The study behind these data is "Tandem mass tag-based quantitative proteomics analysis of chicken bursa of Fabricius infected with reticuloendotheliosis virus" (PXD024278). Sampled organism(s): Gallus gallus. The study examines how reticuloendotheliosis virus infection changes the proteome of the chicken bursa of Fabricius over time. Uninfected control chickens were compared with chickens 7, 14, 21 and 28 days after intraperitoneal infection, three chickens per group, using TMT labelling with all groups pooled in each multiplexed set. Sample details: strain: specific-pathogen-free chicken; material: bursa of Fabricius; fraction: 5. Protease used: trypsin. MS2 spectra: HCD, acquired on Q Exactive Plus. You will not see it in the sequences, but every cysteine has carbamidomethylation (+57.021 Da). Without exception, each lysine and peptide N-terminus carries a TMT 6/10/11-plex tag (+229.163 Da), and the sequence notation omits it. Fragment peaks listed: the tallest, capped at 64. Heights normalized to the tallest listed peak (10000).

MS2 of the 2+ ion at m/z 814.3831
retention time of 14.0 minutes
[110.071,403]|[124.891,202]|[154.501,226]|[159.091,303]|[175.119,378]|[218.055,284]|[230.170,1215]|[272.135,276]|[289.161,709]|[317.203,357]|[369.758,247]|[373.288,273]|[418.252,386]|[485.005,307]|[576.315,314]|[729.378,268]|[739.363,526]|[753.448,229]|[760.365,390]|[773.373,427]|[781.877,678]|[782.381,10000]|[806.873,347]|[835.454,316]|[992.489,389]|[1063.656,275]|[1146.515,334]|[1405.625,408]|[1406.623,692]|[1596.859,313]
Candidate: STASTWEM(ox)AEGGR (0.90)
Modifications: oxidation on M8
Calculated monoisotopic mass: 1626.7511 Da
Precursor mass error: +0.4 ppm
Intensity explained: 68%
Bond coverage: 6 of 12
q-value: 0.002
From protein: cysteine--tRNA ligase (CARS2, A0A8V0YHH3)
Position in protein: 551-563
Protein's organism: Gallus gallus
Residues the ladder does not order: A3-S4, T5-E7, M8-E10
Peak labels:
159.091: imm W
175.119: y1
230.170: cleaved tag
272.135: y3-17
289.161: y3
317.203: b1
418.252: b2
576.315: b4
782.381: prec-64^2
992.489: b7
1146.515: y11-64